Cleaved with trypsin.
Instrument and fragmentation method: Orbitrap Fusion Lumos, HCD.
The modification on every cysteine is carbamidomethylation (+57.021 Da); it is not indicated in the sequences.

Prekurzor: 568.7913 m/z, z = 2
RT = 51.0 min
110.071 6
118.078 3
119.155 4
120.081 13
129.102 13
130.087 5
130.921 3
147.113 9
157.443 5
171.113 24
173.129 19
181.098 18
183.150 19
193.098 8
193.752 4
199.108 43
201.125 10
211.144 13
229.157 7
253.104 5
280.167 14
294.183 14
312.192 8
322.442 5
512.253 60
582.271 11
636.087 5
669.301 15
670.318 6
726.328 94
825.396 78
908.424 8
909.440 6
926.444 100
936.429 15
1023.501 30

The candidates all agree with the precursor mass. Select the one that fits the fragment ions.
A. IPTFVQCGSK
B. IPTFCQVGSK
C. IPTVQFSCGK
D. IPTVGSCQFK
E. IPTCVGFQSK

(D)

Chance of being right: 99%
Interpreted peaks:
imm F 120.081
y1-H2O 129.102
y1-NH3 130.087
y1 147.113
PT-CO internal 171.113
TV-CO internal 173.129
PT-H2O internal 181.098
a2 183.150
PT internal 199.108
TV internal 201.125
b2 211.144
y2 294.183
b3 312.192
y9^2+ 512.253
y4 582.271
y5 669.301
y6 726.328
y7 825.396
y8-H2O 908.424
y8 926.444
y9 1023.501